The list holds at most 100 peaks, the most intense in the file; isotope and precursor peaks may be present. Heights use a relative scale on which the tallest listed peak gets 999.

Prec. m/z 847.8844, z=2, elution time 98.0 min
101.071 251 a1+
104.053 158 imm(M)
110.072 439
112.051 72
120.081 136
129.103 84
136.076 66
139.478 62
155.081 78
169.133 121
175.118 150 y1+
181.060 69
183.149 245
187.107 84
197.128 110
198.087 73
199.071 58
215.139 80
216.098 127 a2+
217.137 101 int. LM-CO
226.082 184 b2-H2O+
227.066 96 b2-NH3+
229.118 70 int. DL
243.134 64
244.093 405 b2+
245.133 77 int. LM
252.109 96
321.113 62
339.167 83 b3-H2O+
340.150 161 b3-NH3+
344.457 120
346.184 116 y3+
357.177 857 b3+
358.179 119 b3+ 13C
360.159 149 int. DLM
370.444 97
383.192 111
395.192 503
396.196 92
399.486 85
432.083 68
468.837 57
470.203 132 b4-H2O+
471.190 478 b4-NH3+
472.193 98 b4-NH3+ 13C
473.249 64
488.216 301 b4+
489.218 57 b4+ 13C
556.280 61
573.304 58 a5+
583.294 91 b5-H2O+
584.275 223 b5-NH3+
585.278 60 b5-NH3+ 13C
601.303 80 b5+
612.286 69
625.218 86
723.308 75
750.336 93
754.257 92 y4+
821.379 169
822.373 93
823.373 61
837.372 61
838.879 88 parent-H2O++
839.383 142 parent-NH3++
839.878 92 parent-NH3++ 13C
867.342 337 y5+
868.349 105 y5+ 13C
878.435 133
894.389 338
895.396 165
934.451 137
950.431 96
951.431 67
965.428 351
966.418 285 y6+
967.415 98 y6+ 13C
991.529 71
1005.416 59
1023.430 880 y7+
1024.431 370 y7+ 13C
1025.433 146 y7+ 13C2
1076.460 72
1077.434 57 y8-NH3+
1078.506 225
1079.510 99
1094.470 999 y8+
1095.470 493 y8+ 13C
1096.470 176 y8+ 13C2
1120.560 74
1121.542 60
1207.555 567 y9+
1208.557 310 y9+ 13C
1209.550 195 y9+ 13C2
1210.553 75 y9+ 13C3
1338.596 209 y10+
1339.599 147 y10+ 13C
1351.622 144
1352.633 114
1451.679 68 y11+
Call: QDLMLAGVIC(gsh)GNR
Match confidence: 90%
Other contenders: none
PTMs: glutathionylation on C10
Elemental formula: C67H115N21O24S3
Intensity explained: 63%
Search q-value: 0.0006
Neutral mass: 1693.754 Da
Residues the ladder does not order: Q1-D2, G11-N12

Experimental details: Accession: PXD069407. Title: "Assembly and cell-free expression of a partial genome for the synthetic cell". A multicistronic plasmid carrying several genes relevant to a synthetic cell, forming a partial minimal genome, was expressed in the recombinant PURE cell-free system. Sample conditions: material: cell-free expression reaction (PURE system); time: 16 h at 37 °C; extract: tryptic digest. The peptides result from digestion with trypsin. MS/MS acquired on Q Exactive.